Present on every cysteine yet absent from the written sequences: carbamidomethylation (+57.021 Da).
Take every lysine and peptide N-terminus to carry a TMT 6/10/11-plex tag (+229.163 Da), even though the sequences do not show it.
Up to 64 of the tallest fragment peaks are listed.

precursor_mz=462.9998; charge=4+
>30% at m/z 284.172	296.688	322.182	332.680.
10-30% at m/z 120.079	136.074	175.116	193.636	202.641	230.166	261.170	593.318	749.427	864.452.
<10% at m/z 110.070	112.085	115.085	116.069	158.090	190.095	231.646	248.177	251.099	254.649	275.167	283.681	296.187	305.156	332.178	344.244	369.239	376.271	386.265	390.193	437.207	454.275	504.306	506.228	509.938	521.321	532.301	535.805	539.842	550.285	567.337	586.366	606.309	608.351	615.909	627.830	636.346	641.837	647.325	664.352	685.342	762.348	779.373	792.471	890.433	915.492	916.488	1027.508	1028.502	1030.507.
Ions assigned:
112.085 → imm. R-NH3
120.079 → imm. F
136.074 → imm. Y
158.090 → y1-NH3
175.116 → y1
193.636 → b1(2+)
230.166 → intact tag
275.167 → b2(2+)
305.156 → y2-NH3
322.182 → y2
332.680 → b3(2+)
386.265 → b1
390.193 → b4(2+)
437.207 → y3
454.275 → y5(2+)
509.938 → b8(3+)
521.321 → int(YK)
532.301 → b2-NH3
535.805 → y6(2+)
550.285 → y4
586.366 → int(KLD)
593.318 → y7(2+)
636.346 → int(DYK)
641.837 → b6-NH3(2+)
647.325 → b3-NH3
664.352 → b3
749.427 → int(DYKL)
762.348 → b4-NH3
779.373 → b4
Peptide call: RYN(deam)DYKLDFR (secure)
Mods: deamidation on N3
Chemical formula: C79[13C]8H131N19[15N]2O23
Calculated monoisotopic mass: 1847.9936 Da
Backbone bonds with an ion: 9 of 9
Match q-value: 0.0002
Source protein: Serrate RNA effector molecule homolog (Srrt, Q99MR6)
Organism: Mus musculus
Stretches of unproven order: none

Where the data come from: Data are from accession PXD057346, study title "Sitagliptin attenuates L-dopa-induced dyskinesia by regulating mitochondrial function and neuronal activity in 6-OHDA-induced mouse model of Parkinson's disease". Sample origin: Mus musculus. The sample: run type: fraction series; material: striatum; mixed conditions: vehicle + L-dopa and sitagliptin + L-dopa; fraction: fraction 01. Protease for the digest: trypsin. MS instrument: Orbitrap Exploris 240 | fragmentation: HCD.